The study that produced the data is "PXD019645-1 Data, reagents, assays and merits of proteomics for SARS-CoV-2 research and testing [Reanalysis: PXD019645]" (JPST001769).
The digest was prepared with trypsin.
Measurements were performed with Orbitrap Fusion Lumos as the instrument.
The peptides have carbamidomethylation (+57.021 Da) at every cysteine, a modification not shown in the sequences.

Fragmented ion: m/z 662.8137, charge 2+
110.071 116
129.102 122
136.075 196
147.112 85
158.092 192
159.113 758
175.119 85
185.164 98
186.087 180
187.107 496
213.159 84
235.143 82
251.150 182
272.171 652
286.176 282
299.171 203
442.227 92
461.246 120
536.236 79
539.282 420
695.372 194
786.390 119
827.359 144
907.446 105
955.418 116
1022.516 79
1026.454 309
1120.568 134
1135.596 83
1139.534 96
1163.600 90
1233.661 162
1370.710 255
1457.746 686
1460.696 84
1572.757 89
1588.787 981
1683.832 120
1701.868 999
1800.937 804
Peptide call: NALAQYQEMEK
Est. probability: 0.99
Mass error: -0.0 ppm
Share of listed intensity explained: 17%
Cleavages seen: 6 of 10
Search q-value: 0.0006
Order not shown by the fragments: N1-A2, Y6-Q7, E8-E10
Fragment annotation:
110.071 116 ?
129.102 122 y1-H2O+
136.075 196 imm(Y)
147.112 85 y1+
158.092 192 a2+
159.113 758 ?
175.119 85 ?
185.164 98 ?
186.087 180 b2+
187.107 496 ?
213.159 84 ?
235.143 82 ?
251.150 182 ?
272.171 652 ?
286.176 282 ?
299.171 203 b3+
442.227 92 ?
461.246 120 ?
536.236 79 y4+
539.282 420 ?
695.372 194 ?
786.390 119 ?
827.359 144 y6+
907.446 105 ?
955.418 116 y7+
1022.516 79 ?
1026.454 309 y8+
1120.568 134 ?
1135.596 83 ?
1139.534 96 y9+
1163.600 90 ?
1233.661 162 ?
1370.710 255 ?
1457.746 686 ?
1460.696 84 ?
1572.757 89 ?
1588.787 981 ?
1683.832 120 ?
1701.868 999 ?
1800.937 804 ?